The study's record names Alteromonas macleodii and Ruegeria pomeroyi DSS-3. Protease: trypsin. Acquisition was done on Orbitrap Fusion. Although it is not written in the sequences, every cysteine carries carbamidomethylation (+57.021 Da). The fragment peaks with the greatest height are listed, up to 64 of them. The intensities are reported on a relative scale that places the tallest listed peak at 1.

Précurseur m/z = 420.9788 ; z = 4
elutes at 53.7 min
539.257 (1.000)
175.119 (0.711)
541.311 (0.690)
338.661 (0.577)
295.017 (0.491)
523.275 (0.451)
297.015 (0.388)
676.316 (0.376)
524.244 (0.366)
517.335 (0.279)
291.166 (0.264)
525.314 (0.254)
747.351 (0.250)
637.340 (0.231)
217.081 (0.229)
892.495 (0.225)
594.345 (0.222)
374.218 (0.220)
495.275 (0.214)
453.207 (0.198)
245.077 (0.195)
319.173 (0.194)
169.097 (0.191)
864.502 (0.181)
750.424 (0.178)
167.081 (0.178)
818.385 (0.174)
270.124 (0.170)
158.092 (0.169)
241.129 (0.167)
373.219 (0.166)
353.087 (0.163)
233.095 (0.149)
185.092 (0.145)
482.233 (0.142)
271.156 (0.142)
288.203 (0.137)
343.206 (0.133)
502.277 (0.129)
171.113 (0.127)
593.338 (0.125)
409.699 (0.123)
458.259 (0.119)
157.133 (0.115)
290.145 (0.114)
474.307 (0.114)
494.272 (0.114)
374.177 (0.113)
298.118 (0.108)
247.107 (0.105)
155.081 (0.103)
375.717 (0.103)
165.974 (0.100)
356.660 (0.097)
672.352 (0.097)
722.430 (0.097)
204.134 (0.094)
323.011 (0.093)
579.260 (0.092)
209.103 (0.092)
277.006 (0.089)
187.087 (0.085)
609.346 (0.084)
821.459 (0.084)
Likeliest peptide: ITRPGPGALAAHGYSGR
Assignment confidence: confident, 99%
Could also be: -
Molecular formula: C73H117N25O21
Calculated monoisotopic mass: 1679.8856 Da
Explained intensity: 37%
Cleavages seen: 10 of 16
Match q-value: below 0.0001
Species: Ruegeria pomeroyi
Precursor neutral mass: 1679.886 Da
Annotated peaks:
* 539.257 = y5
* 175.119 = y1
* 338.661 = y6^2
* 523.275 = y16^3
* 676.316 = y6
* 525.314 = b5
* 747.351 = y7
* 319.173 = y3
* 750.424 = b8
* 818.385 = y8
* 158.092 = y1-17
* 482.233 = y4
* 409.699 = y8^2
* 374.177 = y7^2
* 375.717 = b8^2
* 722.430 = a8